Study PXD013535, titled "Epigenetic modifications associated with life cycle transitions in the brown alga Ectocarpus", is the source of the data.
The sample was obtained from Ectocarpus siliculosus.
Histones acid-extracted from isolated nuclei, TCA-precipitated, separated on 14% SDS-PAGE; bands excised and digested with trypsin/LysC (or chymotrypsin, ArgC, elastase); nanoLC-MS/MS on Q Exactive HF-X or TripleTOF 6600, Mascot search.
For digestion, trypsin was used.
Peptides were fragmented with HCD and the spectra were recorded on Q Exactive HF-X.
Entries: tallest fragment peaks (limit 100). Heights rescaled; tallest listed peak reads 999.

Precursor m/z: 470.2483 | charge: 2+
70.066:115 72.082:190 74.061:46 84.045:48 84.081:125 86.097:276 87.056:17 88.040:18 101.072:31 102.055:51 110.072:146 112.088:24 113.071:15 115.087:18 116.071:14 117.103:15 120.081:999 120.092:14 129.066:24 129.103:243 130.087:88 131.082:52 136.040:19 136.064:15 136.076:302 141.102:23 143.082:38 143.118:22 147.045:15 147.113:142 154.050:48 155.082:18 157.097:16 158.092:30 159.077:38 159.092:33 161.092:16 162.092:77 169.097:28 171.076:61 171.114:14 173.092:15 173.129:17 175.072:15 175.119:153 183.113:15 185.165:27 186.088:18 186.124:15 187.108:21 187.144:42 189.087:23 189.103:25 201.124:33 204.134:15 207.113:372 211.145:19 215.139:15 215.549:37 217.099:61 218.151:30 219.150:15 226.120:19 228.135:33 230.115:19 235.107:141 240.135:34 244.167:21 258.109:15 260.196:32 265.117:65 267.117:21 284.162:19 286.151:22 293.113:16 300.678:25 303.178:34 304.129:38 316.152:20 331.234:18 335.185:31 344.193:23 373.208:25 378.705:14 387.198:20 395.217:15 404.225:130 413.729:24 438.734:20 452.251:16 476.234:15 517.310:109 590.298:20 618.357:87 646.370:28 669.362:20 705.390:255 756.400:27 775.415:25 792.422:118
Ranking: {"FSSTLTQR": "99%"}
Modified residues: none; Elemental formula: C40H66N12O14; Mass error: -0.1 ppm; Explained intensity: 53%; Bonds covered: 7 of 7; From protein: Dihydroxy-acid dehydratase, N-termnial part (DAD, D7FUH0); Neutral mass: 938.482 Da
Fragment matches: 175.12 = y1 +R, 303.18 = y2 +Q, 404.23 = y3 +T, 517.31 = y4 +L, 618.36 = y5 +T, 705.39 = y6 +S, 792.42 = y7 +S, 235.11 = b2 +FS, 158.09 = y1-17, 286.15 = y2-17, 387.20 = y3-17, 300.68 = y5-18^2, 344.19 = y6-18^2, 217.10 = b2-18, 304.13 = b3-18, 207.11 = a2, 161.09 = internal ST-28, 171.08 = internal ST-18, 175.07 = internal SS, 187.14 = internal TL-28, 189.09 = internal ST, 215.14 = internal TL, 230.12 = internal TQ, 74.06 = imm(T), 84.05 = imm(Q-17), 86.10 = imm(L/I), 101.07 = imm(Q), 112.09 = imm(R-17), 120.08 = imm(F)